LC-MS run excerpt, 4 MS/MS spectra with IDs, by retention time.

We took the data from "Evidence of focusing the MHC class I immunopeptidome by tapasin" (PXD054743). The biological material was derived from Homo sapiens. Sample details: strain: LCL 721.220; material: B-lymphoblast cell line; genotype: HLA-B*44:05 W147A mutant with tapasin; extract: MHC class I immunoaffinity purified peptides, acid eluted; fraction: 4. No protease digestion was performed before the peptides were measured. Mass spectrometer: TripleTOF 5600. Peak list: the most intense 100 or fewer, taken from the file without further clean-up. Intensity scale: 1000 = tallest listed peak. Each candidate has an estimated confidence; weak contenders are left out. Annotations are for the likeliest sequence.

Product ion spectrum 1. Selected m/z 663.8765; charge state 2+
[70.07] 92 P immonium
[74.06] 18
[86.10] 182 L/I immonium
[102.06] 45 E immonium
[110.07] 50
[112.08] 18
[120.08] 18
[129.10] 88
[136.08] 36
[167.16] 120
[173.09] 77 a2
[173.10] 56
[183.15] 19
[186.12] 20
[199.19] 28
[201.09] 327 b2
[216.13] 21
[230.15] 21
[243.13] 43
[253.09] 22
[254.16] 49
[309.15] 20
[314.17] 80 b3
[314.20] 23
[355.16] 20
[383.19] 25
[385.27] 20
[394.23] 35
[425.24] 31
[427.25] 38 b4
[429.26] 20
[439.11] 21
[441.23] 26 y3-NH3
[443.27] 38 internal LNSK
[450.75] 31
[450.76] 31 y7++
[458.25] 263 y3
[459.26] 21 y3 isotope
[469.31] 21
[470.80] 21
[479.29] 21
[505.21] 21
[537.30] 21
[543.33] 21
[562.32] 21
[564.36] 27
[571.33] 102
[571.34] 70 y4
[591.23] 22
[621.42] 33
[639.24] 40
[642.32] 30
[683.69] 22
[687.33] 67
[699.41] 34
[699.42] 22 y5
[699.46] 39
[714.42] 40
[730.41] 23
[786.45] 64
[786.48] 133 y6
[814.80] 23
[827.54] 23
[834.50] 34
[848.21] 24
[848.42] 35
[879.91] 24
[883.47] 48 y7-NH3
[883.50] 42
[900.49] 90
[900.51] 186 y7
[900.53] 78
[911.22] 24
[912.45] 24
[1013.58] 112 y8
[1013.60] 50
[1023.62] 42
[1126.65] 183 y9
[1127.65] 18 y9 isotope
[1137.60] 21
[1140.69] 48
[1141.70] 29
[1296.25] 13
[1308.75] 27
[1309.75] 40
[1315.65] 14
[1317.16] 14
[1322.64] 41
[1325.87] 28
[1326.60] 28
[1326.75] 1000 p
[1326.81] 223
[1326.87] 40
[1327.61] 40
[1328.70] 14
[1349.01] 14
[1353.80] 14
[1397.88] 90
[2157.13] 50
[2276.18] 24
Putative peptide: AELLNSKLPRW
ID confidence: very likely, 90%
Molecular formula: C61H99N17O16 | Theoretical neutral mass: 1325.7456 Da | Intensity explained: 51% | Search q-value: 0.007 | Protein match: BAR/IMD domain-containing adapter protein 2-like 1 (BAIAP2L1, Q9UHR4)

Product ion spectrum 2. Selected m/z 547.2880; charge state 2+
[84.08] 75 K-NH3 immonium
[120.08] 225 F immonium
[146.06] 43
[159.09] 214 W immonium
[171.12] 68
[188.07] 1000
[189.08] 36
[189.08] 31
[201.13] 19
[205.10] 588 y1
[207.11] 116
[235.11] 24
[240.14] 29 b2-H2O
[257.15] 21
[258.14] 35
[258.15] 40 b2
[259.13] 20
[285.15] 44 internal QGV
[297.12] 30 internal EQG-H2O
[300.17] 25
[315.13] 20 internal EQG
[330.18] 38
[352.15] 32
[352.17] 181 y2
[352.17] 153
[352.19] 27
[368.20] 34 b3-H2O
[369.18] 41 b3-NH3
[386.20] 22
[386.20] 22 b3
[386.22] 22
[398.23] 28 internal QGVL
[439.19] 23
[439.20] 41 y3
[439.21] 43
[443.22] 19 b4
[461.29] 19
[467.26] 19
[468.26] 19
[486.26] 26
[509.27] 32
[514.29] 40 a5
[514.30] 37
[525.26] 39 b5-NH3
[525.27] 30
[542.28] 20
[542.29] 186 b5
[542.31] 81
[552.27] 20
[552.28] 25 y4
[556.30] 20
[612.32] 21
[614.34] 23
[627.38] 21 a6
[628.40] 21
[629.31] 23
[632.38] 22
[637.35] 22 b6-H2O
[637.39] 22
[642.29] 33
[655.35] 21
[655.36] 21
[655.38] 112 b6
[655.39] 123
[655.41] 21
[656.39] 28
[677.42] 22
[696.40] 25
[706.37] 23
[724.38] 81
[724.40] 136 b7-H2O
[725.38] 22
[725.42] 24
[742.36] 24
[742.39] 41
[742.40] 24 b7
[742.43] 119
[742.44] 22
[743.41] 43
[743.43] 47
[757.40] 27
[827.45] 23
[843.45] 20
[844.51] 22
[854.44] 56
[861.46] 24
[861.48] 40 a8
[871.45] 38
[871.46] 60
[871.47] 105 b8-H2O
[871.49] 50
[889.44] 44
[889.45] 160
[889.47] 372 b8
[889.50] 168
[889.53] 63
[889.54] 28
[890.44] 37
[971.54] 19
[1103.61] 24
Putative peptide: KEQGVLSFW
ID confidence: near certain, 99%
Molecular formula: C52H76N12O14 | Theoretical neutral mass: 1092.5604 Da | Intensity explained: 42% | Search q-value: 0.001

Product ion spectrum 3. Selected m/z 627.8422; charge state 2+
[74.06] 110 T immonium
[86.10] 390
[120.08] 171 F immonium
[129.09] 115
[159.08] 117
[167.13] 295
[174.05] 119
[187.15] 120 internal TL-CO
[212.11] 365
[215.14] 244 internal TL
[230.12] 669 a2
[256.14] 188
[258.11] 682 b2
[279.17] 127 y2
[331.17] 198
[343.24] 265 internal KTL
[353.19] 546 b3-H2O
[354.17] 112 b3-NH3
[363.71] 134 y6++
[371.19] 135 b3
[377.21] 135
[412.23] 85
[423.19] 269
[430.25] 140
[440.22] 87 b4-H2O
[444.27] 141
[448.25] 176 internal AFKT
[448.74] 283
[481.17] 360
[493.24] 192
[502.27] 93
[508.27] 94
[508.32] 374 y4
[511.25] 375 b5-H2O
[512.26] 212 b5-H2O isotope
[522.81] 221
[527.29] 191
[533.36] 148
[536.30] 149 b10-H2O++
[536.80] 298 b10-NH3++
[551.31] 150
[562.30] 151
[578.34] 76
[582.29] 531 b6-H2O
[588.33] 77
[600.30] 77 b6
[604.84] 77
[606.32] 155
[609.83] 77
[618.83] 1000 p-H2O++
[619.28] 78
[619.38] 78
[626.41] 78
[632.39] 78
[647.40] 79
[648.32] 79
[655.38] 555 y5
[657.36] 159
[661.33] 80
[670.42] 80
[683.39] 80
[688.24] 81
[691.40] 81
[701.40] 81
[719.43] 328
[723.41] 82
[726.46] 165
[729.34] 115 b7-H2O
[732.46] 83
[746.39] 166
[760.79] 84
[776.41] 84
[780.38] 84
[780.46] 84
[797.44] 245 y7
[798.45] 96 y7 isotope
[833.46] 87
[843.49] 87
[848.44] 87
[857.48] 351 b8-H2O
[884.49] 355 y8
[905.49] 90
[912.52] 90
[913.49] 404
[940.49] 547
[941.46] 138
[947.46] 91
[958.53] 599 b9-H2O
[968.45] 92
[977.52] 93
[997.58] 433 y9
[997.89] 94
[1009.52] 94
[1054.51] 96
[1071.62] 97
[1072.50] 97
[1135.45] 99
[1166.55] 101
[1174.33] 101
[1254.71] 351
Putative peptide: QEISAAFKTLF
ID confidence: near certain, 99%
Molecular formula: C59H91N13O17 | Theoretical neutral mass: 1253.6656 Da | Intensity explained: 48% | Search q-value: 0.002 | Protein match: Annexin A5 (ANXA5, P08758)

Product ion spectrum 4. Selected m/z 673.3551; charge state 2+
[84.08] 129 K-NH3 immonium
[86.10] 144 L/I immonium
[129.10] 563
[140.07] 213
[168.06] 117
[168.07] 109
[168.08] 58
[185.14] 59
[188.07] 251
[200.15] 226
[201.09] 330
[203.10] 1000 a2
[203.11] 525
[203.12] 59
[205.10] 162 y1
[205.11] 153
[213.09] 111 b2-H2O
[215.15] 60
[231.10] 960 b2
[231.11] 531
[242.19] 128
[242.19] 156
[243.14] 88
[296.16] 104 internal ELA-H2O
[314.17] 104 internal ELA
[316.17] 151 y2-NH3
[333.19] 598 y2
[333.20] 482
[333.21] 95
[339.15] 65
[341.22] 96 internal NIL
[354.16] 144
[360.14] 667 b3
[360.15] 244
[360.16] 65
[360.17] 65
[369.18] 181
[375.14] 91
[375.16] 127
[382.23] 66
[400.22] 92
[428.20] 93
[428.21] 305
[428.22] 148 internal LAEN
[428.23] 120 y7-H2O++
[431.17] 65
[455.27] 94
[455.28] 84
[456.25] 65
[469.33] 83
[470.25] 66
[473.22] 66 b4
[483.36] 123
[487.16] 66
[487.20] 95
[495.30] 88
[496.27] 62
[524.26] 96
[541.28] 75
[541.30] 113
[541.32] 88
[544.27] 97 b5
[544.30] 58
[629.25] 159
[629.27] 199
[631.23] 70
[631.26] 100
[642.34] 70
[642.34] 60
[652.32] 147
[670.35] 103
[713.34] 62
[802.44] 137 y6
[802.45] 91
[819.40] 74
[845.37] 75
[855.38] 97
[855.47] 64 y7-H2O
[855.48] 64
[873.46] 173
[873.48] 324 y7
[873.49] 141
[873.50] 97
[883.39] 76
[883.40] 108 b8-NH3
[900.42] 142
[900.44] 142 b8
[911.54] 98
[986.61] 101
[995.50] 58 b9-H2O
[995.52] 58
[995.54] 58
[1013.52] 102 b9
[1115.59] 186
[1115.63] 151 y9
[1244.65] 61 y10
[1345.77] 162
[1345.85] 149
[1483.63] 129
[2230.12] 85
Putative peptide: TEELAENILKW
ID confidence: near certain, 99%
Molecular formula: C61H96N14O20 | Theoretical neutral mass: 1344.6925 Da | Intensity explained: 37% | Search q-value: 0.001 | Protein match: HAUS augmin-like complex subunit 2 (HAUS2, Q9NVX0)